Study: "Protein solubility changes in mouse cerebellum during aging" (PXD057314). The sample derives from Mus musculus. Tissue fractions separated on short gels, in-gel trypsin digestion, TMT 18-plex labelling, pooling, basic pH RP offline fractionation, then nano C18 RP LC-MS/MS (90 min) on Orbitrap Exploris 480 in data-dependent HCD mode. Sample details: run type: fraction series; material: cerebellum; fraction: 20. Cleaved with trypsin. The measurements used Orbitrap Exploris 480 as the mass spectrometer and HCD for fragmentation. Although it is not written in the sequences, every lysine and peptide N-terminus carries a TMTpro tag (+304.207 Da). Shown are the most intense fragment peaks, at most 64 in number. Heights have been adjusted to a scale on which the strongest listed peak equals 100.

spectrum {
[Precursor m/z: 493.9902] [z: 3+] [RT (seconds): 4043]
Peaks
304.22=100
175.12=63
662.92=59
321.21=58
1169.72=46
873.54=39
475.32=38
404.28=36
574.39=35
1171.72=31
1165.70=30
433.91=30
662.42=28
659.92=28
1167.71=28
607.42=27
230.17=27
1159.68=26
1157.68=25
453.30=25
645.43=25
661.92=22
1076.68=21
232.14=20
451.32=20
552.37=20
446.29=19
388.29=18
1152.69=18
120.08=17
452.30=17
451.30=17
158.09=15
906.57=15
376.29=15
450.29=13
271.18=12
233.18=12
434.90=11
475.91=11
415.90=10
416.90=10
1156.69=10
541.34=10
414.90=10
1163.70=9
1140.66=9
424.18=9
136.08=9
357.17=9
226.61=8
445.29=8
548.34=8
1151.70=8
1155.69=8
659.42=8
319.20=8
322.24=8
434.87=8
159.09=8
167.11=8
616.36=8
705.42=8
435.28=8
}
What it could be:
1. VAVALDKR, probability 0.99
Modified residues: only the fixed ones
Molecular formula: C54[13C]14H120N14[15N]4O17
Calculated monoisotopic mass: 1478.9430 Da
Error: +3.9 ppm
Bonds covered: 6 of 7
Stretches of unproven order: L5-D6
Peak labels:
y2++: 304.22
y1: 175.12
b6: 873.54
b2: 475.32
b1: 404.28
b3: 574.39
y2: 607.42
b4: 645.43
y7: 1076.68
y1-NH3: 158.09
y5: 906.57
a1: 376.29
y3-NH3: 705.42